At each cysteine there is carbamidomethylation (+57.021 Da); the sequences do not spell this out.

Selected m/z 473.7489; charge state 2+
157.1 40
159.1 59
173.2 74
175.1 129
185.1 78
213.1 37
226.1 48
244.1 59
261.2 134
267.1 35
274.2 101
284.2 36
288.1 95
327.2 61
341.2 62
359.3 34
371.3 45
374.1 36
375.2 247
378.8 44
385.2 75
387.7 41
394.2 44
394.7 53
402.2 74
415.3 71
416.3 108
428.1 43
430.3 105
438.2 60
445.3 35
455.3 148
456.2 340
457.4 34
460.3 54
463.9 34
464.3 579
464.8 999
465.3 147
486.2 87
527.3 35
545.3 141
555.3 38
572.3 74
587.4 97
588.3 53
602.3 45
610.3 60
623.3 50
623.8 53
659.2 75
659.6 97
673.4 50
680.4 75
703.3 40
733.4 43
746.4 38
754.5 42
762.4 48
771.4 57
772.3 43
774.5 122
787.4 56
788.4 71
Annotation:
* 175.1 = y1
* 274.2 = y2
* 375.2 = y3
* 545.3 = y5
* 659.6 = y6
* 788.4 = y7
* 159.1 = b2
* 288.1 = b3
* 402.2 = b4
* 572.3 = b6
* 673.4 = b7
* 157.1 = y1-H2O
* 527.3 = y5-H2O
* 771.4 = y7-NH3
* 385.2 = b4-NH3
* 455.3 = b5-H2O
* 456.2 = b5-NH3
* 555.3 = b6-NH3
* 754.5 = b8-H2O
* 464.8 = p-H2O(2+)
Interpretation: TGENAVTVR [99%]
PTMs: none
Calculated mass: 945.4880 Da
Error: -5.0 ppm
Protein match: cGMP-dependent protein kinase (AB1Y20_001430, A0AB34KDC2)
Residues: 604-612
Taxon: Prymnesium parvum

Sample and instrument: Organism of origin: Prymnesium parvum. Sample details: strain: 12B1; material: lyophilized cell pellet; extract: tryptic peptides (urea/SDS lysate). The protease used was trypsin. Measured on Orbitrap Fusion (CID). Fragment tolerance: 0.5 m/z.